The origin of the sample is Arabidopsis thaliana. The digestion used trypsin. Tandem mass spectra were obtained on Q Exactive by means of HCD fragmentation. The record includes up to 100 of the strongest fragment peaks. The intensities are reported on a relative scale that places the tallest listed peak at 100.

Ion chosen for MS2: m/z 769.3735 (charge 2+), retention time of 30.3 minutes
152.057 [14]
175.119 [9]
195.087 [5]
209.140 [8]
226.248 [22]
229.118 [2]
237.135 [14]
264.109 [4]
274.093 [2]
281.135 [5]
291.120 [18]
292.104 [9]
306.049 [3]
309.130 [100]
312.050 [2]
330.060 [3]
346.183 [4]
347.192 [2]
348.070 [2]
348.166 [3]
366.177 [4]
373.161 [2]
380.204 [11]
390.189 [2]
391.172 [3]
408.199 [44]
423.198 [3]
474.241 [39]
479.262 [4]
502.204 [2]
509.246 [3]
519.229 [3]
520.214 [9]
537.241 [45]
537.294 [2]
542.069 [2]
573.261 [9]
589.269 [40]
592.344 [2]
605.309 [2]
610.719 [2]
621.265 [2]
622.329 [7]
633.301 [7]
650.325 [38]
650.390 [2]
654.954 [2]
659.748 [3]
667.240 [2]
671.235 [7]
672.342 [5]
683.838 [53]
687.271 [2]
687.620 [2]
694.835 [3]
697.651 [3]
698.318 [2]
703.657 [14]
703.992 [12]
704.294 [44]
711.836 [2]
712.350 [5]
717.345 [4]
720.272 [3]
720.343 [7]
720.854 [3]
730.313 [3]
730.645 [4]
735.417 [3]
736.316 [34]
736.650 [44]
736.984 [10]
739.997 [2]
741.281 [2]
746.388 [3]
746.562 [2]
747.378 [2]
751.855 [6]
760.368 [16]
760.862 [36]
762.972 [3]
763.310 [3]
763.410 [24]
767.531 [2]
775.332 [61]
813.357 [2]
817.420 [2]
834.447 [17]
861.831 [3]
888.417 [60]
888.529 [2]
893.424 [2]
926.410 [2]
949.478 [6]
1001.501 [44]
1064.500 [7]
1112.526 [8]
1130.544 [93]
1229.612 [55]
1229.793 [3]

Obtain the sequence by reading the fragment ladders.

The precursor m/z of 769.3735 at charge 2+ translates to a neutral mass of 1536.732 Da.

Stepping through the y ions from the C-terminus, beginning from water plus a proton (19.018):
y1 175.119: +156.101 = R
y3 346.183: +171.064 = maybe G + N; order not shown
y4 474.241: +128.058 = Q
y5 589.269: +115.028 = D
y6 704.294: +115.025 = tentatively D
y7 775.332: +71.038 = A
y8 888.417: +113.085 = L/I
y9 1001.501: +113.084 = L/I
y10 1130.544: +129.043 = E
y11 1229.612: +99.068 = V
From the final y ion to the whole peptide (MH+): 308.13 = a stretch of undetermined residues

Series: b; read from: N-terminus; start: a proton (1.007):
b? 309.130: +308.123 = a stretch of undetermined residues
b? 408.199: +99.069 = V
b? 537.241: +129.042 = E
b? 650.325: +113.084 = L/I
b? 763.410: +113.085 = L/I
b? 834.447: +71.037 = A
b? 949.478: +115.031 = tentatively D
b? 1064.500: +115.022 = D

Result: <308.123>VELLA<115.031>DQ<171.064>R, incomplete where a mass is shown. L is written for L/I.

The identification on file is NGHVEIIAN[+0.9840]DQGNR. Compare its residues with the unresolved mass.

308.123 = NGH (calculated 308.123)
115.031 = N[+0.9840] (calculated 115.027)
171.064 = GN (calculated 171.064)
The peptide's calculated mass is 1536.728 Da.

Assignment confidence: 99%
Fragment ions: [(175.119, "y1"), (195.087, "int. GH"), (209.140, "int. HV-CO"), (229.118, "int. VE"), (237.135, "int. HV"), (281.135, "a3"), (291.120, "b3-H2O"), (292.104, "b3-NH3"), (309.130, "b3"), (346.183, "y3"), (348.166, "int. HVE-H2O"), (366.177, "int. HVE"), (380.204, "a4"), (390.189, "b4-H2O"), (391.172, "b4-NH3"), (408.199, "b4"), (423.198, "int. GHVE"), (474.241, "y4"), (479.262, "int. HVEI"), (509.246, "a5"), (519.229, "b5-H2O"), (520.214, "b5-NH3"), (537.241, "b5"), (589.269, "y5"), (622.329, "a6"), (633.301, "b6-NH3"), (650.325, "b6"), (683.838, "y12^2+"), (687.271, "y6-NH3"), (704.294, "y6"), (712.350, "y13^2+"), (735.417, "a7"), (746.388, "b7-NH3"), (760.368, "precursor-H2O^2+"), (760.862, "precursor-NH3^2+"), (763.410, "b7"), (775.332, "y7"), (817.420, "b8-NH3"), (834.447, "b8"), (888.417, "y8"), (949.478, "b9"), (1001.501, "y9"), (1064.500, "b10"), (1112.526, "y10-H2O"), (1130.544, "y10"), (1229.612, "y11")]